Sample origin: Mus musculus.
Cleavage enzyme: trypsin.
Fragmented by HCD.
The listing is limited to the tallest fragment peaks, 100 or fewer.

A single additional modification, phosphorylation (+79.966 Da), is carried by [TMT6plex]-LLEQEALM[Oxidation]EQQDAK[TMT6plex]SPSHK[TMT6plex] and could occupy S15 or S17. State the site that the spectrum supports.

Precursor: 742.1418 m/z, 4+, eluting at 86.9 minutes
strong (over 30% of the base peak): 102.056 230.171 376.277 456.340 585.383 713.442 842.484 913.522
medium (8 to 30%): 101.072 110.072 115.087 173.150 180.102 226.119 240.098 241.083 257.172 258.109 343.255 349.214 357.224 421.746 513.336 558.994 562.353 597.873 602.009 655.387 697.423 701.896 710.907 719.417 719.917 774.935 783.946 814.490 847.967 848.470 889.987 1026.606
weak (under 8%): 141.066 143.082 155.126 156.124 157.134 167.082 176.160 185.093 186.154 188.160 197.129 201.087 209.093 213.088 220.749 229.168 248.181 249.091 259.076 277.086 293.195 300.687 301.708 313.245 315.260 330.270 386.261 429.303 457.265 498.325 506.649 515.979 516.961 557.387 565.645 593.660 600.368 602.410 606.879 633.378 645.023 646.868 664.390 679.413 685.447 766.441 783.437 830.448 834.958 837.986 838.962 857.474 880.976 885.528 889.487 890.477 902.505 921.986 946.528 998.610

The assignment to S15 agrees with y4++ at 349.214, y3 at 600.368 and y4 at 697.423, while the assignment to S17 does not. Site assignment: S15 ([TMT6plex]-LLEQEALM[Oxidation]EQQDAK[TMT6plex]S[Phospho]PSHK[TMT6plex]).

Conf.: secure
Peaks accounted for: 101.072 -> imm(Q) | 102.056 -> imm(E) | 110.072 -> imm(H) | 167.082 -> internal-PS-H2O | 185.093 -> internal-PS | 201.087 -> internal-EA | 230.171 -> cleaved tag | 240.098 -> internal-EQ-H2O | 249.091 -> internal-M[Oxidation]E-CO | 257.172 -> y2++ | 258.109 -> internal-EQ | 259.076 -> internal-M[Oxidation]E-H2O | 277.086 -> internal-M[Oxidation]E | 300.687 -> y3++ | 315.260 -> a1 | 343.255 -> b1 | 349.214 -> y4++ | 376.277 -> y1 | 429.303 -> internal-AK[TMT6plex] | 456.340 -> b2 | 513.336 -> y2 | 557.387 -> a3 | 562.353 -> y6-H3PO4++ | 585.383 -> b3 | 597.873 -> y7-H3PO4++ | 600.368 -> y3 | 646.868 -> y7++ | 655.387 -> y8-H3PO4++ | 679.413 -> y4-H2O | 685.447 -> a4 | 697.423 -> y4 | 713.442 -> b4 | 719.417 -> y9-H3PO4++ | 719.917 -> y9-H3PO4++ iso1 | 766.441 -> y5-H3PO4 | 814.490 -> a5 | 842.484 -> b5 | 847.967 -> y11-H3PO4++ | 848.470 -> y11-H3PO4++ iso1 | 885.528 -> a6 | 913.522 -> b6 | 998.610 -> a7 | 1026.606 -> b7